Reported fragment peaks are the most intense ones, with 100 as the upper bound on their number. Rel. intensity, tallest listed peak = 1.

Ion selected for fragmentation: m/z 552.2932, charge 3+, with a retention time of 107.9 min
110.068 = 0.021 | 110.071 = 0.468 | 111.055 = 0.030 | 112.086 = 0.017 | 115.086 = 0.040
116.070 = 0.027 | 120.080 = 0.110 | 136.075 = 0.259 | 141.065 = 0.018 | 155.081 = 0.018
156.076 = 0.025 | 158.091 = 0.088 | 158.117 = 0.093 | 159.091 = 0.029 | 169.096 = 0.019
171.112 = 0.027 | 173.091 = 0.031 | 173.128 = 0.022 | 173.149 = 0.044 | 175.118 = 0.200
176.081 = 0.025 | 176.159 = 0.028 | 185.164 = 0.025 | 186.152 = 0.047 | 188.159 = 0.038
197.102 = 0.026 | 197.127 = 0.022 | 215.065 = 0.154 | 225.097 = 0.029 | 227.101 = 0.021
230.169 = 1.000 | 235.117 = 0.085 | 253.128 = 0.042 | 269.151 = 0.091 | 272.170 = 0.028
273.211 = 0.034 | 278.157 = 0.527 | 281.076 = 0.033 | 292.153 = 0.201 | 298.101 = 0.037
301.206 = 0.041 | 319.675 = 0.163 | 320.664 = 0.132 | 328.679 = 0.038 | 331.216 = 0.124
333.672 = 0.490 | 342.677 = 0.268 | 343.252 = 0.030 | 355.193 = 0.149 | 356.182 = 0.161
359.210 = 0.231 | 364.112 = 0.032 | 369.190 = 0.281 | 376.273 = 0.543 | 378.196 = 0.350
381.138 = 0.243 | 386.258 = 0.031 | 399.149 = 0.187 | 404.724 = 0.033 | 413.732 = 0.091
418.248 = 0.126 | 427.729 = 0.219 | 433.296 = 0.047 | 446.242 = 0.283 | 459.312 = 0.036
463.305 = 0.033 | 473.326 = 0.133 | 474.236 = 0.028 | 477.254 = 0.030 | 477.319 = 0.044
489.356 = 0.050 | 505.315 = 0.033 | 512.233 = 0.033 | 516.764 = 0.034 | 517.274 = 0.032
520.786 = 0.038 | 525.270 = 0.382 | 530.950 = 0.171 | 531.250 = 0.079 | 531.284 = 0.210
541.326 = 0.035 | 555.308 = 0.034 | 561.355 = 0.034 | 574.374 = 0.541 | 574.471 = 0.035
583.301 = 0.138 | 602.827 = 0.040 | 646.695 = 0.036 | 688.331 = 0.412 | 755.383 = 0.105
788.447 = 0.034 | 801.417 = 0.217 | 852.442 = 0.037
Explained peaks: [(110.07, "imm H"), (136.08, "imm Y"), (155.08, "int(TA-H2O)"), (171.11, "int(AV)"), (173.09, "int(TA)"), (197.10, "int(SH-CO)"), (225.10, "int(SH)"), (230.17, "tag ion"), (292.15, "b3²⁺"), (331.22, "a1"), (333.67, "b4-H2O²⁺"), (342.68, "b4²⁺"), (359.21, "b1"), (369.19, "b5-H2O²⁺"), (376.27, "y1"), (378.20, "b5²⁺"), (418.25, "a2"), (427.73, "b6²⁺"), (446.24, "b2"), (525.27, "y2"), (555.31, "a3"), (583.30, "b3"), (688.33, "y3"), (755.38, "b5"), (801.42, "y4")]
Candidates:
  [+229.1629]-ESHTAVIYC[+45.9877]K[+229.1629] (99%)
Mods: a TMT 6/10/11-plex tag on the N-terminus, methylthio (MMTS) blocking on C9 and a TMT 6/10/11-plex tag on K10
Chemical formula: C67[13C]8H121N15[15N]2O20S2
Precursor mass error: -2.8 ppm
Cleavages seen: 9 of 9
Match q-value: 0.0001
Observed mass: 1653.858 Da
Order taken from the database: none

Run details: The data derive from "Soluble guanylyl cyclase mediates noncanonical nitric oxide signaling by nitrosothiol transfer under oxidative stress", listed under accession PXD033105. Species in the dataset: Mus musculus and Rattus norvegicus. Enzyme: trypsin. Source instrument: Q Exactive HF.